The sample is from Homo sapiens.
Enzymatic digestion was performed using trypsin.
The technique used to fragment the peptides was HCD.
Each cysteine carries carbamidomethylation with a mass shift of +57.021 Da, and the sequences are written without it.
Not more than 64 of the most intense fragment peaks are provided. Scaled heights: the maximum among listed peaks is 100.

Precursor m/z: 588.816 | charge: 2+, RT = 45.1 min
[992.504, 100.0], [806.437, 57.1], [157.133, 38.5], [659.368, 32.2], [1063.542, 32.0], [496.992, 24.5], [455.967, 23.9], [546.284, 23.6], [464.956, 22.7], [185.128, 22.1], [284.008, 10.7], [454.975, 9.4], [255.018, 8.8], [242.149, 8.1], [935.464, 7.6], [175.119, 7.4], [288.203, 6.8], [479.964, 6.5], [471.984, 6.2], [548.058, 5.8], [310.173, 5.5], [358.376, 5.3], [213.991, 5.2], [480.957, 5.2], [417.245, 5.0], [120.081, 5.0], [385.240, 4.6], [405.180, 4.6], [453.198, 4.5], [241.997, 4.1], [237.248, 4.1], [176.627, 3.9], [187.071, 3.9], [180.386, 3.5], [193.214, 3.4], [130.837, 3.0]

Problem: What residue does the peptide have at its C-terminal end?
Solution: R (arginine).

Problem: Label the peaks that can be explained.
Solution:
| m/z | ion |
|---|---|
| 120.081 | immonium F |
| 157.133 | a2 |
| 175.119 | y1 |
| 185.128 | b2 |
| 187.071 | int(GQ(deam)) |
| 242.149 | b3 |
| 288.203 | y2 |
| 417.245 | y3 |
| 546.284 | y4 |
| 659.368 | y5 |
| 806.437 | y6 |
| 992.504 | y8 |
| 1063.542 | y9 |

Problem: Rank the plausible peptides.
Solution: LAGQ(deam)FLEELR
ID confidence: very high

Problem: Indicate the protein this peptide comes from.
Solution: Myelin-oligodendrocyte glycoprotein (MOG, Q16653), residues 235 to 244.

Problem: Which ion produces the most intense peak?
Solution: The peak at m/z 992.504 is the ion y8, which here means the last 8 residues (GQFLEELR), charge 1+.

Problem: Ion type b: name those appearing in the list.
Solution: b2 and b3.